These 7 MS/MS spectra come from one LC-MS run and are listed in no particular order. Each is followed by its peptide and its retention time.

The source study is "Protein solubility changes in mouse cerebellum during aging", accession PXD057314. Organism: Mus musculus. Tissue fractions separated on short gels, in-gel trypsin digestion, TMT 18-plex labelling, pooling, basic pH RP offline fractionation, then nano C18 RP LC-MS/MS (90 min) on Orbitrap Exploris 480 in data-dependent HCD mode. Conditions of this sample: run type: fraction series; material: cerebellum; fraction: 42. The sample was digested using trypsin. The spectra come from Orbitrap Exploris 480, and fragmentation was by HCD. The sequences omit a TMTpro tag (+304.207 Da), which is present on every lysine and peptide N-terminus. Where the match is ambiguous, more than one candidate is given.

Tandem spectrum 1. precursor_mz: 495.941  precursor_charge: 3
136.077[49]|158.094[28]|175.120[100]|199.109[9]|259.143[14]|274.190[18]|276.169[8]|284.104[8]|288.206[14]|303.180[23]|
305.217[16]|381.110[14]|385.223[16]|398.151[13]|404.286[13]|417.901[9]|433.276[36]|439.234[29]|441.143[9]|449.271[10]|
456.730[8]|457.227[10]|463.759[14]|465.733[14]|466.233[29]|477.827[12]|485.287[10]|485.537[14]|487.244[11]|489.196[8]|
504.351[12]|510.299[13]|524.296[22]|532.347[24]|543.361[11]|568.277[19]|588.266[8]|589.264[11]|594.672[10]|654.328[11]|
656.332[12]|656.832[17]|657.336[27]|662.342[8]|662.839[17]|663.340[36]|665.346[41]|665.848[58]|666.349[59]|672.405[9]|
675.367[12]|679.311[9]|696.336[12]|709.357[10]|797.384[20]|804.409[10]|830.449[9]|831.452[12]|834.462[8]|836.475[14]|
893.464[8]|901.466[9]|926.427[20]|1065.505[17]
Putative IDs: {"VRETQEYTR": "confident, 99%"}
What each peak is:
- 136.077: immonium Y
- 158.094: y(1)-NH3+
- 175.120: y(1)+
- 259.143: y(2)-NH3+
- 276.169: y(2)+
- 305.217: whole tag
- 404.286: b(1)+
- 439.234: y(3)+
- 524.296: b(6)++
- 543.361: b(2)-NH3+
- 568.277: y(4)+
- 672.405: b(3)-NH3+
- 679.311: y(5)-NH3+
- 696.336: y(5)+
- 797.384: y(6)+
- 926.427: y(7)+
- 1065.505: y(8)-NH3+
RT (min): 21.1

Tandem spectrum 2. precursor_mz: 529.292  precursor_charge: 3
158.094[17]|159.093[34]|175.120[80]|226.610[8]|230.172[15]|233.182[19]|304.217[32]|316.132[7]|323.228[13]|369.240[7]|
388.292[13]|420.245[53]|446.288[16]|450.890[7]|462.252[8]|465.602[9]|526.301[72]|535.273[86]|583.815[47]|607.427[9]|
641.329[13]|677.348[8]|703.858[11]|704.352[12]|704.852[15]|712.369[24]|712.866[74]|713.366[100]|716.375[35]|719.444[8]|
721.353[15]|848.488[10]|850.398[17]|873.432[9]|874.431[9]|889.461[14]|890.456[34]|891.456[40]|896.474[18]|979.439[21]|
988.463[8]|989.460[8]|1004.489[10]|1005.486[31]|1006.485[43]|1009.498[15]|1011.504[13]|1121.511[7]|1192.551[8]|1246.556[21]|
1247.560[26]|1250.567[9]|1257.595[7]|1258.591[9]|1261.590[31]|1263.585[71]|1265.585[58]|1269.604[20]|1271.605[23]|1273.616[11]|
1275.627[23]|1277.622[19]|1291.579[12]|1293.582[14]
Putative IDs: {"DDWEEKR": "confident, 99%"}
What each peak is:
- 158.094: y(1)-NH3+
- 159.093: immonium W
- 175.120: y(1)+
- 304.217: y(2)++
- 420.245: b(1)+
- 526.301: y(5)++
- 535.273: b(2)+
- 583.815: y(6)++
- 607.427: y(2)+
- 719.444: y(3)-NH3+
- 721.353: b(3)+
- 848.488: y(4)-NH3+
- 850.398: b(4)+
- 979.439: b(5)+
RT (min): 45.4

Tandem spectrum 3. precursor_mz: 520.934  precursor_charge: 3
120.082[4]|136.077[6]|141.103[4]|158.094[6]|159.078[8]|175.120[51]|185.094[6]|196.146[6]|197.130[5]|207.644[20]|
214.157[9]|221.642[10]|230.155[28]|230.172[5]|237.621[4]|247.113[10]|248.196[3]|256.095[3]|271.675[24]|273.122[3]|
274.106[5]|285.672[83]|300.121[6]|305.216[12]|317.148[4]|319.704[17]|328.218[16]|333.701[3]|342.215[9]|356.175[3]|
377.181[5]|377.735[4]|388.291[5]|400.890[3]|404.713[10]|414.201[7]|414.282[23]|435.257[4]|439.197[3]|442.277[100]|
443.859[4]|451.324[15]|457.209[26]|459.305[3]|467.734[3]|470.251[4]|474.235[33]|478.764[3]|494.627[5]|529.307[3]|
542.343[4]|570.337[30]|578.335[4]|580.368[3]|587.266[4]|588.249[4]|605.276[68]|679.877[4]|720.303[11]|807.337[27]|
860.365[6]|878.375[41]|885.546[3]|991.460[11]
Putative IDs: {"HQIASDMPSDR": "confident, 99%"}
What each peak is:
- 158.094: y(1)-NH3+
- 159.078: internal-AS
- 175.120: y(1)+
- 185.094: internal-PS
- 221.642: b(1)++
- 237.621: y(4)++
- 256.095: internal-ASD-H2O
- 273.122: y(2)-NH3+
- 274.106: internal-ASD
- 285.672: b(2)++
- 300.121: internal-PSD
- 305.216: whole tag
- 333.701: b(3)-NH3++
- 342.215: b(3)++
- 377.181: y(3)+
- 377.735: b(4)++
- 414.282: a(1)+
- 442.277: b(1)+
- 457.209: y(4)-NH3+
- 470.251: b(6)-NH3++
- 474.235: y(4)+
- 478.764: b(6)++
- 542.343: a(2)+
- 570.337: b(2)+
- 587.266: y(5)-H2O+
- 588.249: y(5)-NH3+
- 605.276: y(5)+
- 720.303: y(6)+
- 807.337: y(7)+
- 860.365: y(8)-H2O+
- 878.375: y(8)+
- 991.460: y(9)+
RT (min): 29.2

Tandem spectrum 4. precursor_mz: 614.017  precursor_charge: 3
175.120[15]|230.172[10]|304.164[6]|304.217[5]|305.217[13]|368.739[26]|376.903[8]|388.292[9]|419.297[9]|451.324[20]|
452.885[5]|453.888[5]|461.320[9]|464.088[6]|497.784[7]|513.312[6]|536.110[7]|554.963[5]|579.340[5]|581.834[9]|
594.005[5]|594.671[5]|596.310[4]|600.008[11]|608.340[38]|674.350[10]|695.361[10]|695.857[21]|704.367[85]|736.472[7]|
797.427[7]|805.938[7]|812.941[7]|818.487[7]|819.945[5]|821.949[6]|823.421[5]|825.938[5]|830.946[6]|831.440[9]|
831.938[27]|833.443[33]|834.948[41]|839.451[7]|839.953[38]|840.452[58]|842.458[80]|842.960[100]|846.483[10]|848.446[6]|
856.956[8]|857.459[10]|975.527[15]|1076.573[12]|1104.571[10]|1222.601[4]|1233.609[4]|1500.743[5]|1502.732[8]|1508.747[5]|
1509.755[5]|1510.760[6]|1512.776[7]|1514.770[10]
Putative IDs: {"RQQEEEERK": "confident, 99%"}
What each peak is:
- 304.217: y(2)++
- 305.217: whole tag
- 368.739: y(3)++
- 451.324: y(1)+
- 461.320: b(1)+
- 497.784: y(5)++
- 608.340: precursor-NH3+++
- 695.361: b(8)++
- 736.472: y(3)+
- 818.487: a(4)+
- 846.483: b(4)+
- 975.527: b(5)+
- 1076.573: a(6)+
- 1104.571: b(6)+
- 1233.609: b(7)+
RT (min): 13.7

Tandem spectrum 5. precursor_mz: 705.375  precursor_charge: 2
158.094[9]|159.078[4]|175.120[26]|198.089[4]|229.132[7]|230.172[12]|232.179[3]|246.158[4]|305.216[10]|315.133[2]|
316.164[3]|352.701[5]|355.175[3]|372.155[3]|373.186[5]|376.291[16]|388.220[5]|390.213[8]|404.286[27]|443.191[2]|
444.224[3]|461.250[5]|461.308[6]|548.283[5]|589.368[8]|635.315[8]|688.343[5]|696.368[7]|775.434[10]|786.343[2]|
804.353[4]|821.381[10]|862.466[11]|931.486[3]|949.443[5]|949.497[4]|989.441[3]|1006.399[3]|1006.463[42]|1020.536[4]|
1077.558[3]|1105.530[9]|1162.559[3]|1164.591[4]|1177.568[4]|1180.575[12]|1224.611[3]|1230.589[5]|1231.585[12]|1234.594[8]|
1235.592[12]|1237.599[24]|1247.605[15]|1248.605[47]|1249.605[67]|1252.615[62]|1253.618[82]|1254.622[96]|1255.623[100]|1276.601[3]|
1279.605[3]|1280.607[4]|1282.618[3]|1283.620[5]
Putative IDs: {"VGQDASSAGSAR": "confident, 99%"}
What each peak is:
- 158.094: y(1)-NH3+
- 175.120: y(1)+
- 229.132: y(2)-NH3+
- 246.158: y(2)+
- 305.216: whole tag
- 315.133: internal-QDA
- 316.164: y(3)-NH3+
- 372.155: internal-GQDA
- 373.186: y(4)-NH3+
- 376.291: a(1)+
- 390.213: y(4)+
- 404.286: b(1)+
- 444.224: y(5)-NH3+
- 461.250: y(5)+
- 461.308: b(2)+
- 548.283: y(6)+
- 589.368: b(3)+
- 635.315: y(7)+
- 688.343: y(8)-H2O+
- 696.368: precursor-H2O++
- 775.434: b(5)+
- 804.353: y(9)-NH3+
- 821.381: y(9)+
- 862.466: b(6)+
- 931.486: b(7)-H2O+
- 949.443: y(10)+
- 949.497: b(7)+
- 989.441: y(11)-NH3+
- 1006.463: y(11)+
- 1020.536: b(8)+
- 1077.558: b(9)+
- 1164.591: b(10)+
RT (min): 17.7

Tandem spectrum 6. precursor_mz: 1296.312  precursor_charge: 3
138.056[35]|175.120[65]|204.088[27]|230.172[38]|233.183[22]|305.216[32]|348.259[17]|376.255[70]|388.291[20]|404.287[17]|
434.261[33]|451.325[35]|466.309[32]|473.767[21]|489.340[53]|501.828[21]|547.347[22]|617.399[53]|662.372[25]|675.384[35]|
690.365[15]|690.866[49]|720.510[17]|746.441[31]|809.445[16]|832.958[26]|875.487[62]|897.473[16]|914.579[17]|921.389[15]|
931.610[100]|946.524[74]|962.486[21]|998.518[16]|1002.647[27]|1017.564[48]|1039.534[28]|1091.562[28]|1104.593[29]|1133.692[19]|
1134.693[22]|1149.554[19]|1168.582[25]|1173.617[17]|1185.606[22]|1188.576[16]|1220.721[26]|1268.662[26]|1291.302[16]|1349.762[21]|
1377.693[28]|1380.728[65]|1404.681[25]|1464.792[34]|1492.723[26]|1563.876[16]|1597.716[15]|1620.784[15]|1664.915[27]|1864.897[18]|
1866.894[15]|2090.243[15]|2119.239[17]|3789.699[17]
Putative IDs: {"ALQEEAASSADDQSGGANTDSLDESMAPNKIR": "confident, 99%"}
What each peak is:
- 175.120: y(1)+
- 305.216: whole tag
- 348.259: a(1)+
- 376.255: b(1)+
- 466.309: y(5)++
- 489.340: b(2)+
- 501.828: y(6)++
- 617.399: b(3)+
- 675.384: y(9)++
- 720.510: y(3)+
- 746.441: b(4)+
- 832.958: y(12)++
- 875.487: b(5)+
- 914.579: y(5)-NH3+
- 931.610: y(5)+
- 946.524: b(6)+
- 1002.647: y(6)+
- 1017.564: b(7)+
- 1104.593: b(8)+
- 1133.692: y(7)+
- 1134.693: y(7)+ M+1
- 1173.617: b(9)-H2O+
- 1220.721: y(8)+
- 1349.762: y(9)+
- 1377.693: b(11)+
- 1464.792: y(10)+
- 1492.723: b(12)+
- 1620.784: b(13)+
- 1664.915: y(12)+
RT (min): 88.7

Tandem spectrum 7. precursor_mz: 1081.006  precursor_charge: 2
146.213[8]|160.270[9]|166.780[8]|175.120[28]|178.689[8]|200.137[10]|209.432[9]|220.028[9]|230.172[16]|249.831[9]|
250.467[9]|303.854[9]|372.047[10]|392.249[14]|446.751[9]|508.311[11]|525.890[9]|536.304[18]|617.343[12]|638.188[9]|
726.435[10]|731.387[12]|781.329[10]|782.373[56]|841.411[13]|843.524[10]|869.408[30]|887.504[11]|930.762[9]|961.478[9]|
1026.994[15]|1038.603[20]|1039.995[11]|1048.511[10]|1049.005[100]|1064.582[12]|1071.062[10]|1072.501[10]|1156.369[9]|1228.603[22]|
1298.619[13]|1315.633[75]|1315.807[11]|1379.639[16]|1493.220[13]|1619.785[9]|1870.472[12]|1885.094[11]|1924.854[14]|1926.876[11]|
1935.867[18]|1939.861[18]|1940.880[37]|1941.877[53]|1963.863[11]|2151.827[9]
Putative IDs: {"SGSMDSPM[+15.9949]STENNSQLR": "confident, 99%"}
What each peak is:
- 175.120: y(1)+
- 392.249: b(1)+
- 508.311: a(3)+
- 536.304: b(3)+
- 617.343: y(5)+
- 731.387: y(6)+
- 782.373: b(5)+
- 841.411: a(6)+
- 869.408: b(6)+
- 961.478: y(8)+
- 1048.511: y(9)+
- 1049.005: precursor-CH4SO++
- 1228.603: y(11)-CH4SO+
- 1315.633: y(12)-CH4SO+
- 1379.639: y(12)+
RT (min): 39.5